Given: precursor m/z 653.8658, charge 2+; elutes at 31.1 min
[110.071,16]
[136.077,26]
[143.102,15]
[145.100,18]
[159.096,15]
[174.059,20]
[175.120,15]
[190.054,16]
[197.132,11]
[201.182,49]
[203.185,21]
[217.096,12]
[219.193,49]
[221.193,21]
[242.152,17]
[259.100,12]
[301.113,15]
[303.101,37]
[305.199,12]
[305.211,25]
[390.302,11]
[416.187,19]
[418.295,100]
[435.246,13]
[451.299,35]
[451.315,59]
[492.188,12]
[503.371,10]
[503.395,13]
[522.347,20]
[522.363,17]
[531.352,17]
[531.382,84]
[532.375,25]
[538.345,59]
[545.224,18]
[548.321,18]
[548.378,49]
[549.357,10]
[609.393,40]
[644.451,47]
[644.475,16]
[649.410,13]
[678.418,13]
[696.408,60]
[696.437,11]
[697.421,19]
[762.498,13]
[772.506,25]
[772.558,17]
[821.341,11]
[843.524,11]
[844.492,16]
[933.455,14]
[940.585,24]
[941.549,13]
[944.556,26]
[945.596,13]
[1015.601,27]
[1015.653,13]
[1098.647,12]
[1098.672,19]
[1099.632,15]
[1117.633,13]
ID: [+42.0106]-MELELTPK[+304.2054]
Estimated confidence: near certain
Modifications: acetylation on the N-terminus and an iTRAQ 8-plex tag on K8
Formula: C51[13C]7H99N12[15N]O18S
Monoisotopic mass: 1305.7157 Da
Explained intensity: 18%
Backbone bonds with an ion: 7 of 7
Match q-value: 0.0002
Order not fixed by the main ion series: none
Peak labels: 174.059 [b1], 303.101 [b2], 305.211 [whole tag], 416.187 [b3], 451.315 [y1], 531.352 [y2-NH3], 545.224 [b4], 548.378 [y2], 649.410 [y3], 762.498 [y4]

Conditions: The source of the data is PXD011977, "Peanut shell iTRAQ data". The biological source of the sample is Arachis hypogaea. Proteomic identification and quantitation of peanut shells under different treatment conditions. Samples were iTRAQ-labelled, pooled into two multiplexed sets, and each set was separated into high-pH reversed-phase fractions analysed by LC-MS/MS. Sample conditions: run type: fraction series; material: shell; extract: high-pH reversed-phase peptide fraction; itraq channels: mixed treatment conditions. Cleaved with trypsin. Measured on TripleTOF 5600.